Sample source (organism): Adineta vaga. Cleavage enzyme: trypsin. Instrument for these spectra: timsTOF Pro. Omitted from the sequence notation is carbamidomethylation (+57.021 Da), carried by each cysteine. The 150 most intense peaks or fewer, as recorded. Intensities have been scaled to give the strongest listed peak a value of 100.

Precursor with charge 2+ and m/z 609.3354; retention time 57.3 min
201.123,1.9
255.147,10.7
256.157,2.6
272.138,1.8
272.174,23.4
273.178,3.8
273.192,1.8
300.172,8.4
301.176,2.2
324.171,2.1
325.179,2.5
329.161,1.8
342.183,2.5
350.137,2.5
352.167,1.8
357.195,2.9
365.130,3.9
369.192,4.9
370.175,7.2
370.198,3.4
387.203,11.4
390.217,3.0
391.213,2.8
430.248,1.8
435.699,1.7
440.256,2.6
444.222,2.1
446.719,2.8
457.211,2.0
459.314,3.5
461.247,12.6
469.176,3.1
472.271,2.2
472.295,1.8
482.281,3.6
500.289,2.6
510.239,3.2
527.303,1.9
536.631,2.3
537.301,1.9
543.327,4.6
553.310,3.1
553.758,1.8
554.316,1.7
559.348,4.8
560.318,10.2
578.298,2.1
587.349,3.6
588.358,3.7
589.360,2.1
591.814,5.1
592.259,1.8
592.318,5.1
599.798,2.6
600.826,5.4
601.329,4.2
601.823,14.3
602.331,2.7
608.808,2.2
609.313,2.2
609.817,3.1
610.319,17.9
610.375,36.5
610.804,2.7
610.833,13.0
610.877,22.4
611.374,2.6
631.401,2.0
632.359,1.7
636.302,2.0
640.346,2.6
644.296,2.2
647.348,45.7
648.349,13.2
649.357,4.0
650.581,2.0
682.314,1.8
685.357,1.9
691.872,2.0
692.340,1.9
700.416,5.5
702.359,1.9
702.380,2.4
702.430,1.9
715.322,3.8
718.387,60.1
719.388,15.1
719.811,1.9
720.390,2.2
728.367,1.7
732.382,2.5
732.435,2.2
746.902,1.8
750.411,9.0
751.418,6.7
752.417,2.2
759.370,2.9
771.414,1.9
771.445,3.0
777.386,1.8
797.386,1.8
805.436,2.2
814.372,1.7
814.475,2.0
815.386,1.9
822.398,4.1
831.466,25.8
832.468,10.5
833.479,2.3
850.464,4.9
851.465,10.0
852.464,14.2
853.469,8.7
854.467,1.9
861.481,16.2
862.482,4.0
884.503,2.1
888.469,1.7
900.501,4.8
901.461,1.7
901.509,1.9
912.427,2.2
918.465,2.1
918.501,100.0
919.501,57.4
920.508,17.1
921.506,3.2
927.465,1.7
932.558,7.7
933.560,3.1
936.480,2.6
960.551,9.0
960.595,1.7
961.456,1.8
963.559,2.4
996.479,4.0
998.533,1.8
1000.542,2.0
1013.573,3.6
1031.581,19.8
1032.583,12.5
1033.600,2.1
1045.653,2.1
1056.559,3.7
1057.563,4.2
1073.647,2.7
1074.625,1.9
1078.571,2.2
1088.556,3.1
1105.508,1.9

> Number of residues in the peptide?
11 amino acid residues.

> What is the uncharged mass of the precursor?
1216.656 Da, calculated as (m/z − 1.00728) × 2.

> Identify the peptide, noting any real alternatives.
WLSLASVATNR (confidence 99%)

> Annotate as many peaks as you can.
int LS (201.123) | y2-NH3 (272.138) | a2 (272.174) | a2 13C (273.178) | b2 (300.172) | b2 13C (301.176) | y6²⁺ (324.171) | b3-H2O (369.192) | b3 (387.203) | y3 (390.217) | y4-NH3 (444.222) | y4 (461.247) | a4 (472.295) | b4-H2O (482.281) | b4 (500.289) | b5-H2O (553.310) | b5-H2O 13C (554.316) | y5 (560.318) | parent-NH3²⁺ (600.826) | parent-NH3²⁺ 13C (601.329) | b6-H2O (640.346) | y6 (647.348) | y6 13C (648.349) | y6 13C2 (649.357) | y7 (718.387) | y7 13C (719.388) | y7 13C2 (720.390) | y8 (831.466) | y8 13C (832.468) | y8 13C2 (833.479) | y9-H2O (900.501) | y9-NH3 (901.461) | y9-H2O 13C (901.509) | y9 (918.501) | y9 13C (919.501) | y9 13C2 (920.508) | y9 13C3 (921.506) | y10-H2O (1013.573) | y10 (1031.581) | y10 13C (1032.583)

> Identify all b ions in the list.
b2, b3 and b4.

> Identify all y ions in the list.
y3, y4, y5, y6, y7, y8, y9 and y10.